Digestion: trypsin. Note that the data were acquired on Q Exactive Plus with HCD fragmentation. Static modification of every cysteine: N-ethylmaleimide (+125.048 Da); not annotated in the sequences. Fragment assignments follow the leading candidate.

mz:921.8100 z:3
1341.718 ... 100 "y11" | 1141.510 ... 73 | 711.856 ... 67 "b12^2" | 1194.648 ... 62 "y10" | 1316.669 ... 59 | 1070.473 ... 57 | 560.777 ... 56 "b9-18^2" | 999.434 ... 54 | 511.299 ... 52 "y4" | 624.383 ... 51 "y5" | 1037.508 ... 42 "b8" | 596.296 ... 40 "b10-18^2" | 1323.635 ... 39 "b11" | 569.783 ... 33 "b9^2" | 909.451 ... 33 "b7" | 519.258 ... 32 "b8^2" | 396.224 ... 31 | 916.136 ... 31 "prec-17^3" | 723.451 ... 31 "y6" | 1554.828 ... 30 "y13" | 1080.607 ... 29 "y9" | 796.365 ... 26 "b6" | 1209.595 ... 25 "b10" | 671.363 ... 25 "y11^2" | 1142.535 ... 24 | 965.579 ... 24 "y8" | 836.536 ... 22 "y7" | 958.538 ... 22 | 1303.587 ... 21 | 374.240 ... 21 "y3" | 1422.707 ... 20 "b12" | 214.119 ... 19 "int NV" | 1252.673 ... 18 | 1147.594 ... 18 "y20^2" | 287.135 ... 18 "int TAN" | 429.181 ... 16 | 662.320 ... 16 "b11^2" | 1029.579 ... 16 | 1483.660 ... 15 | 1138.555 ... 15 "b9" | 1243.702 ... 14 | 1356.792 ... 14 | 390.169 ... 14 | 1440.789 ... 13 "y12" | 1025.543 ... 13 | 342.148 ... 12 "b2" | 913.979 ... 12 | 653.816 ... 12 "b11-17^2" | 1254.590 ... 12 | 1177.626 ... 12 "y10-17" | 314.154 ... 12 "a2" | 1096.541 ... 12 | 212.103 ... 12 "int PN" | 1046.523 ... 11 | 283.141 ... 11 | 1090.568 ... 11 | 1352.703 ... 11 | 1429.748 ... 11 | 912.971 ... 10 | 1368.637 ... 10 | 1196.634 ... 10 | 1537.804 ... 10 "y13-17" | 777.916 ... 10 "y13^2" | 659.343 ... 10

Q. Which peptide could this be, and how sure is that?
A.
- CIKPNDLQTANVFNDELVLHQVK | 0.99

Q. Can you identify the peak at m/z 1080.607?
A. m/z 1080.607 represents y9, namely the last 9 residues (DELVLHQVK), charge 1+.

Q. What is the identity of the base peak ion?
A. Ion y11 is the peak at m/z 1341.718: the last 11 residues (FNDELVLHQVK), charge 1+.